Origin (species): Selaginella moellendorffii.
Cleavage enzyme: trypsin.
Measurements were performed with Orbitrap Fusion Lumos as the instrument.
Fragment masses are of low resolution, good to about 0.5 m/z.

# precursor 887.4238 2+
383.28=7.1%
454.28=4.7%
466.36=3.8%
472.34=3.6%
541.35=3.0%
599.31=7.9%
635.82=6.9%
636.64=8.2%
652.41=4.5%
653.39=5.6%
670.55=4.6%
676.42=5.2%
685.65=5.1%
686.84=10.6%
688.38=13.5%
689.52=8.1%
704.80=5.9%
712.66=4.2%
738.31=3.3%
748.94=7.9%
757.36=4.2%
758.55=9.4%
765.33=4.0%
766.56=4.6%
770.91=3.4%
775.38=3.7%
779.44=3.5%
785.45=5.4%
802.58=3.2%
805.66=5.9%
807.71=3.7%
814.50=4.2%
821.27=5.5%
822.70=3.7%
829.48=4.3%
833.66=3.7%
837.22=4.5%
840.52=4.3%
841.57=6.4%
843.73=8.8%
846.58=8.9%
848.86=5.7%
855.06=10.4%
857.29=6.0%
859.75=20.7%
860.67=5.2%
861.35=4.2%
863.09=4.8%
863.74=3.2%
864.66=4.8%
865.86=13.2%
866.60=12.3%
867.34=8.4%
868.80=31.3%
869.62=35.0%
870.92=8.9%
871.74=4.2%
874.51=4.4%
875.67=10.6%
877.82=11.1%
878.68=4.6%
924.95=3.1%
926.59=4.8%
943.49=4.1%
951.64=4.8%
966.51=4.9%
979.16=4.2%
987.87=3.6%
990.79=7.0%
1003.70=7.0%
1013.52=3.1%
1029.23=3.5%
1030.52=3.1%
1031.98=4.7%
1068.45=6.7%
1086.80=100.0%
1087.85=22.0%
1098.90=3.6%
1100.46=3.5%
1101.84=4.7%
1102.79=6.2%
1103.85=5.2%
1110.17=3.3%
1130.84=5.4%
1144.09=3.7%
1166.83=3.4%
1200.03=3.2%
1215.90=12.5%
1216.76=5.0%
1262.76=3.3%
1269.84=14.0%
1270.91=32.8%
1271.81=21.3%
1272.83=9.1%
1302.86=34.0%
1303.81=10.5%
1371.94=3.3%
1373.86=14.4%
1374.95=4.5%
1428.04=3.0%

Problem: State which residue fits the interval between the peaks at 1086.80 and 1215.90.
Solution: The gap is 129.10, which matches glutamate (E), residue mass 129.04.

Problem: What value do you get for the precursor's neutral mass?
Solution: The calculation (m/z − 1.00728) × 2 returns 1772.833 Da.

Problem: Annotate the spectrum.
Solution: 383.28 is b4-H2O, 454.28 is b5-H2O, 472.34 is b5, 541.35 is b6-H2O, 670.55 is b7-H2O, 676.42 is y6, 688.38 is b7, 758.55 is y15(2+), 785.45 is b8, 805.66 is y7, 951.64 is b10-H2O, 1086.80 is y10, 1087.85 is y10 13C, 1215.90 is y11, 1216.76 is y11 13C, 1302.86 is y12, 1303.81 is y12 13C, 1373.86 is y13, 1374.95 is y13 13C

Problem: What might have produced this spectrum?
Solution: EEAAASEPALEETVEAK
Estimated confidence: confident

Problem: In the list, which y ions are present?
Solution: y6, y7, y10, y11, y12, y13 and y15.

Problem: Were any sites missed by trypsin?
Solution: No, none.

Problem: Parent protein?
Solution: Uncharacterized protein (SELMODRAFT_443333, D8S0I6), residues 959 to 975.